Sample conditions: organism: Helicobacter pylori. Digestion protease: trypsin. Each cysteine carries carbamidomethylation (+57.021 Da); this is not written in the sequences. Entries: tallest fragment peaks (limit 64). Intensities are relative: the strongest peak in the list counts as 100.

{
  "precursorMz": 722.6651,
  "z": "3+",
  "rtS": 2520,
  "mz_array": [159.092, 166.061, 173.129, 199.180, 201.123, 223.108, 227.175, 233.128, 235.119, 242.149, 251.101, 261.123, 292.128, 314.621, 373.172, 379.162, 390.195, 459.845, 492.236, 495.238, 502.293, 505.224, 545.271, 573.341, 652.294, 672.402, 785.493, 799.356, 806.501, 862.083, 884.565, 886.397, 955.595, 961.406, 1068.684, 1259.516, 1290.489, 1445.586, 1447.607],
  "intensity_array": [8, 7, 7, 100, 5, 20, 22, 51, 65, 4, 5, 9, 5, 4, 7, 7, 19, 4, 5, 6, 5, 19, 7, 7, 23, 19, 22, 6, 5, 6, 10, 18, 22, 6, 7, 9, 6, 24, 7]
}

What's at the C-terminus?
Lysine (K).

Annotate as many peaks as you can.
y3: 390.195
y4: 505.224
y5: 652.294
y6: 799.356
y7: 886.397
y10: 1259.516
y11: 1445.586
b2: 227.175
y3-NH3: 373.172
y15-H2O(2+): 961.406
a2: 199.180
int PY-CO: 233.128
int PH: 235.119
int PY: 261.123
int PYPH: 495.238
Imm-W: 159.092

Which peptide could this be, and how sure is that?
1. LIPYPHWDEESFFDNEK (confident, 99%)